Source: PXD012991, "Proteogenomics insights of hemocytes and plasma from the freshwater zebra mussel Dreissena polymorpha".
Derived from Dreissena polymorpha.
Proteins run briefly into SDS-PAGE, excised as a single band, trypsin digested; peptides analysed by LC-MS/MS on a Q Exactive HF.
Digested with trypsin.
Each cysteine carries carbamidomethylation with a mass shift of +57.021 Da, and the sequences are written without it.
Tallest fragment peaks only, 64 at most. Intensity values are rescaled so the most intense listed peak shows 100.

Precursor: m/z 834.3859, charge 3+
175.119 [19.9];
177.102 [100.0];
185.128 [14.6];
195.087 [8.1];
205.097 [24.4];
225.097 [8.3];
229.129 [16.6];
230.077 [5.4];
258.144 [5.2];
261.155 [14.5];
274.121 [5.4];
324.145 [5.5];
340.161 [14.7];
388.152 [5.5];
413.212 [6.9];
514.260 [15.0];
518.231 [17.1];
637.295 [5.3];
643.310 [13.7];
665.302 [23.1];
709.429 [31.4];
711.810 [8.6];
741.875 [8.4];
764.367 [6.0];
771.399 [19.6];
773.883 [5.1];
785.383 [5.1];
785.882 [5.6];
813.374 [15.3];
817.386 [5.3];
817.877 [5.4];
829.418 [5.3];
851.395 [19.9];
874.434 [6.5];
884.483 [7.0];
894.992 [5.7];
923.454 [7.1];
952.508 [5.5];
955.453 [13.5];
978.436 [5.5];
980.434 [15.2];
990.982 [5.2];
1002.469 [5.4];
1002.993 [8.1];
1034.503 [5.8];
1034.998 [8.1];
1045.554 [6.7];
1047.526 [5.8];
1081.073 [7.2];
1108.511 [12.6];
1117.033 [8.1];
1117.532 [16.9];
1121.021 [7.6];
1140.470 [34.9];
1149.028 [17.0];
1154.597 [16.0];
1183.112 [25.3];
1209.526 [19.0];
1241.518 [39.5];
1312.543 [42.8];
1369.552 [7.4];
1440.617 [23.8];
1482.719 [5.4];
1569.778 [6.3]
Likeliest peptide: GFGGDSAYLSHM[+15.9949]NTYIKETHEK - very high, 99%
PTMs: oxidation on M12
Elemental formula: C109H161N29O37S
Taxon: Dreissena polymorpha
Measured neutral mass: 2500.136 Da
Stretches of unproven order: G1-F2, G3-D5, Y8-L9, H11-Y15, H20-K22
Ions assigned: y3+ 413.21, y4+ 514.26, y5+ 643.31, y6+ 771.40, y7+ 884.48, y12++ 773.88, y13++ 817.39, y15++ 955.45, y16++ 990.98, y17++ 1034.50, y20++ 1149.03, b2+ 205.10, y2-H2O+ 258.14, y12-CH4SO++ 741.88, y13-CH4SO++ 785.38, y15-CH4SO++ 923.45, y20-CH4SO++ 1117.03, a2+ 177.10, internal GGD 230.08, y13-CH4SO++ M+1 785.88, y17++ M+1 1035.00, y20-CH4SO++ M+1 1117.53